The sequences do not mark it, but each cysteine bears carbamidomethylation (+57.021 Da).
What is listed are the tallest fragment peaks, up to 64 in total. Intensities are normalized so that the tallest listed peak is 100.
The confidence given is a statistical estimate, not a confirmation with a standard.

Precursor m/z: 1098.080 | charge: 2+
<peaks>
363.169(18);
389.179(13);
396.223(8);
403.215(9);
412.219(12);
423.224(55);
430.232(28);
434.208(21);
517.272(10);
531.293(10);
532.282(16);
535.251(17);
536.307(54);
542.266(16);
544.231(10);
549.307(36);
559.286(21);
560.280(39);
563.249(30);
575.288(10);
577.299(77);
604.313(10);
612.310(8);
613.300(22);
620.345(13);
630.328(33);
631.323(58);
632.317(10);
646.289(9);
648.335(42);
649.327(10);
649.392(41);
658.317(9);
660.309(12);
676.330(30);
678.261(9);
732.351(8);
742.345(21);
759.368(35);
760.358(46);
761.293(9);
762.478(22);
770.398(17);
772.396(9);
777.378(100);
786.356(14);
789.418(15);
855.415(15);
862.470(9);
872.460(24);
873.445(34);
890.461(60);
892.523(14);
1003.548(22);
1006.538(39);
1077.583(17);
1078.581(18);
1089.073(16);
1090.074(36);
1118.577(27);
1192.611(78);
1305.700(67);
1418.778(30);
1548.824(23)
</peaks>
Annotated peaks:
ion	m/z
y3	423.22
y4	536.31
y5	649.39
y6	762.48
y8	1006.54
y9	1077.58
y10	1192.61
y11	1305.70
y12	1418.78
b4	430.23
b5	577.30
b6	648.34
b7	777.38
b8	890.46
b9	1003.55
b10	1118.58
b4-H2O	412.22
b5-H2O	559.29
b6-H2O	630.33
b7-H2O	759.37
b7-NH3	760.36
b8-H2O	872.46
a5	549.31
a6	620.35
a8	862.47
prec-H2O²⁺	1089.07
internal TNF	363.17
y9 iso1	1078.58
Interpretation: TLTNFAEIIDADEILLFEK
P(correct): 99%
Chemical formula: C101H159N21O33; Share of listed intensity explained: 63%; Bond coverage: 12 of 18; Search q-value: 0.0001; Order not fixed by the main ion series: T1-N4, D12-E13, F17-K19

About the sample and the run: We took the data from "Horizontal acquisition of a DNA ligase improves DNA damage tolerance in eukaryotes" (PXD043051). The sample was obtained from Adineta vaga. Sample details: material: whole animal soluble protein extract. Protein cleavage by trypsin. Spectrometer: timsTOF Pro.